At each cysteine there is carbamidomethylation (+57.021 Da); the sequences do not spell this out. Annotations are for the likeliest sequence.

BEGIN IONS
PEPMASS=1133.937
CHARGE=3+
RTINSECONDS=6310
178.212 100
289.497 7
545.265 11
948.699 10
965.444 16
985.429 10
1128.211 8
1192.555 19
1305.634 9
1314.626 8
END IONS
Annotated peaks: {"y5": 545.265, "y8": 965.444, "y10": 1192.555, "y11": 1305.634}
Top hit: LFQLQTLGLK[GG]GNPLTQDILNLYQEPDGTR
Confidence: 0.60
Measured neutral mass: 3398.789 Da

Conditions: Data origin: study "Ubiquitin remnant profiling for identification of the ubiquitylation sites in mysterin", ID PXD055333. This one is from Homo sapiens. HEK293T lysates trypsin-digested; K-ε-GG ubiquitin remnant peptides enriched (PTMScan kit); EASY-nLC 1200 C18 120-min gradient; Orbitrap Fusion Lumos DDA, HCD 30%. Sample conditions: strain: HEK293T; material: cells; genotype: mysterin RING finger mutant (H4014N) overexpression; extract: K-ε-GG ubiquitin remnant peptide enrichment. Enzymatic digestion was performed using trypsin. Recorded with HCD fragmentation (instrument: Orbitrap Fusion Lumos).